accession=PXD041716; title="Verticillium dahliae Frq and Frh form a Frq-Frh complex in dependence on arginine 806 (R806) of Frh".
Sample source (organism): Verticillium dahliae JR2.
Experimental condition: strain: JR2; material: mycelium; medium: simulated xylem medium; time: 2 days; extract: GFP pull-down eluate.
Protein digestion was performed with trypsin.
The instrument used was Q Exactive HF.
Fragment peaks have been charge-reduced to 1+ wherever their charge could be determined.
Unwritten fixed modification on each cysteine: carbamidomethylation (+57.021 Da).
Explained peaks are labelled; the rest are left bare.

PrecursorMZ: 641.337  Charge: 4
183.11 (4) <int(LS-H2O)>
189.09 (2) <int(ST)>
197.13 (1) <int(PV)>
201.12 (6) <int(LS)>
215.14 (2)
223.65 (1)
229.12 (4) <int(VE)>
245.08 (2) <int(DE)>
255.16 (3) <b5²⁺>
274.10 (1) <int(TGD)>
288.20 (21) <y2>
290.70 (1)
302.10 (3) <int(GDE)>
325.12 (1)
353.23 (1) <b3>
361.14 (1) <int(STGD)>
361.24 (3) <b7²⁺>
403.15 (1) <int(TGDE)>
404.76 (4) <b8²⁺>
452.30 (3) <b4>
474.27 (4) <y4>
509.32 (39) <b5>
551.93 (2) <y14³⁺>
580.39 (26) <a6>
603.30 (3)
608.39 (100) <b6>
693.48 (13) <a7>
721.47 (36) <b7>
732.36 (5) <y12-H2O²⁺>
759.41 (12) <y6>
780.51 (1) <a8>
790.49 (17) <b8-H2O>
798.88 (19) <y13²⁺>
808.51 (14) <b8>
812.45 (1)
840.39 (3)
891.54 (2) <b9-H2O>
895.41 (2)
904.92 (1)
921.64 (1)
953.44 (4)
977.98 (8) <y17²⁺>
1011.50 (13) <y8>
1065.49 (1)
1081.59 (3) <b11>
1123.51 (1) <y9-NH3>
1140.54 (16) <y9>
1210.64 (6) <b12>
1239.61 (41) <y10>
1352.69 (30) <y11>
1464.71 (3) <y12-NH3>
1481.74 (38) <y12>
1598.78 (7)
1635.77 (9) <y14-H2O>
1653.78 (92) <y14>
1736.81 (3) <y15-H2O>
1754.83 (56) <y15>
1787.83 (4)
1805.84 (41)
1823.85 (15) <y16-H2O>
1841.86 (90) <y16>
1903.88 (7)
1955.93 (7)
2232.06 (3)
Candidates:
* RPVVGVLSTGDEIVEHDREGELR (prob. 99%)
Modified residues: none; Matched intensity: 89%; Bonds covered: 16 of 22; Species: Verticillium dahliae; Precursor neutral mass: 2561.319 Da